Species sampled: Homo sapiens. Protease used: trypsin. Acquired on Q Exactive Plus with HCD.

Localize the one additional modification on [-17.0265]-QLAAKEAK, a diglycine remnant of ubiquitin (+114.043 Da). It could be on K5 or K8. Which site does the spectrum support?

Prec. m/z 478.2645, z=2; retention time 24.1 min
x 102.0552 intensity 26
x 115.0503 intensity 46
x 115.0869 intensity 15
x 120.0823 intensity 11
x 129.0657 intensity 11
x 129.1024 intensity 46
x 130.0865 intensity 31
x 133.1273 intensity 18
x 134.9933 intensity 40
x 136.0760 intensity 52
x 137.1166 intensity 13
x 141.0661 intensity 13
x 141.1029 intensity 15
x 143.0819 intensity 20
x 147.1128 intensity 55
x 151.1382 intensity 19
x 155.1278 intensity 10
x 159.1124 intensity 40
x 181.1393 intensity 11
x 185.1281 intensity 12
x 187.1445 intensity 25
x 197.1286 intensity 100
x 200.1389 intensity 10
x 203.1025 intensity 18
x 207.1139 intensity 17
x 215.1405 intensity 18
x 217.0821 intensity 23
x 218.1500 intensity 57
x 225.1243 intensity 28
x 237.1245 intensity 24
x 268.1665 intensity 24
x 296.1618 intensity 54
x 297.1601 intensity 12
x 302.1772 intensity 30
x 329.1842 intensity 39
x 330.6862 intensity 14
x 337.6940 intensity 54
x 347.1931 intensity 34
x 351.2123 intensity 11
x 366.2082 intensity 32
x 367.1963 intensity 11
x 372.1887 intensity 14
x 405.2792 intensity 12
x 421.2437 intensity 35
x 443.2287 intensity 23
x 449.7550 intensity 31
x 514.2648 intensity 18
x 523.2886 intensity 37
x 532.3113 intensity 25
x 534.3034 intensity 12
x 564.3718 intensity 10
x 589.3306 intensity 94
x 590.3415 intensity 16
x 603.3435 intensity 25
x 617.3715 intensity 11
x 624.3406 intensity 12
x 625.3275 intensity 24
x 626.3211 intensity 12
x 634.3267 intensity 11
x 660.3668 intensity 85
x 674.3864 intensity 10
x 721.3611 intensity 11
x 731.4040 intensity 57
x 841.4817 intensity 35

The location is K5: [-17.0265]-QLAAK[+114.0429]EAK. When tested against y1 at 147.1128, y2 at 218.1500 and y3 at 347.1931, the placement at K5 holds and the placement at K8 does not.

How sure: high
Annotated peaks: a2 (197.1286), y4 (589.3306), y5 (660.3668), y2 (218.1500), y6 (731.4040), y1 (147.1128), b3 (296.1618), y1-H2O (129.1024), y3-H2O (329.1842), y3 (347.1931), y6++ (366.2082), y1-NH3 (130.0865), b2 (225.1243), E immonium (102.0552), a3 (268.1665), internal AK[+114.0429]E (443.2287), internal AA (143.0819), internal AAK[+114.0429]E (514.2648), b2-H2O (207.1139), internal AA-CO (115.0869), y5++ (330.6862), internal K[+114.0429]E (372.1887), internal LA (185.1281), b4 (367.1963), y2-H2O (200.1389)